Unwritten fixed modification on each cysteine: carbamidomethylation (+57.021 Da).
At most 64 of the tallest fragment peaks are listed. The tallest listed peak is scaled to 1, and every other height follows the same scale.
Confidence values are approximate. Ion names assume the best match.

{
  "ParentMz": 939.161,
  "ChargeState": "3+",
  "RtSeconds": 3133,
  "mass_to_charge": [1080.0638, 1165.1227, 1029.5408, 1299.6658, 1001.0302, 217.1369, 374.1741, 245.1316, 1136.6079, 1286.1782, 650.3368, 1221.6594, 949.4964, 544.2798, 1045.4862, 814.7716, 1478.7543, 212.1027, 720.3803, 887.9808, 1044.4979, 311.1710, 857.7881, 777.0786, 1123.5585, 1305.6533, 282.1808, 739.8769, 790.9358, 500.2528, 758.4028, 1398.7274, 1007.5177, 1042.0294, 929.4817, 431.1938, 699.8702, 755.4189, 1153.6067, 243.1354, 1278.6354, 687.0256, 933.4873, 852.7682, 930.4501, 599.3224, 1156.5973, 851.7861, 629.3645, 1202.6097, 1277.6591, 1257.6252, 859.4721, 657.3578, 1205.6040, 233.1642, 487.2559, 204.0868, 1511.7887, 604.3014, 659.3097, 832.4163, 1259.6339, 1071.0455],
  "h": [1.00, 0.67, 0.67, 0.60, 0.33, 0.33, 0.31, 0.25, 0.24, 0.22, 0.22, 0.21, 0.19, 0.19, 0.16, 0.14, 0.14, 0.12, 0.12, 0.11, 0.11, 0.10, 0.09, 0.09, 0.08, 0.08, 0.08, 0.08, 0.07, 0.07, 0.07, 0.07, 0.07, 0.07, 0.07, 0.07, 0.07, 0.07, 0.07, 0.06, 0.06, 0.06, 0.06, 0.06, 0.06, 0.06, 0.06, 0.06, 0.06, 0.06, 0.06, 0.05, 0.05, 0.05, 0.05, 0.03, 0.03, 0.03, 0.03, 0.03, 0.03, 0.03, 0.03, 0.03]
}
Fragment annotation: 604.3014 [y6]; 1153.6067 [y11]; 755.4189 [y14++]; 790.9358 [y15++]; 859.4721 [y16++]; 887.9808 [y17++]; 1001.0302 [y19++]; 1029.5408 [y20++]; 1080.0638 [y21++]; 1136.6079 [y22++]; 1165.1227 [y23++]; 1221.6594 [y24++]; 814.7716 [y24+++]; 1286.1782 [y25++]; 857.7881 [y25+++]; 245.1316 [b2]; 374.1741 [b3]; 487.2559 [b4]; 544.2798 [b5]; 657.3578 [b6]; 758.4028 [b7]; 1071.0455 [y21-H2O++]; 1156.5973 [y23-NH3++]; 1277.6591 [y25-NH3++]; 217.1369 [a2]; 629.3645 [a6]; 933.4873 [parent-NH3+++]; 243.1354 [internal IE]
ID: MIELGITGPEGHALSRPPVLE[Methyl]GEATAR (confidence 70%); or MIELGITGPEGHALSRPPVLEGE[Methyl]ATAR (confidence 5%); or MIELGITGPEGHALSR[Methyl]PPVLEGEATAR (confidence 5%)
Observed mass: 2814.461 Da

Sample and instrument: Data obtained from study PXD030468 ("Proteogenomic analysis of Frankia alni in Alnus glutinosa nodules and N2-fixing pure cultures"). Recorded for this sample: organism: Frankia alni; strain: ACN14a. Digestion enzyme: trypsin. Instrument used: Q Exactive HF.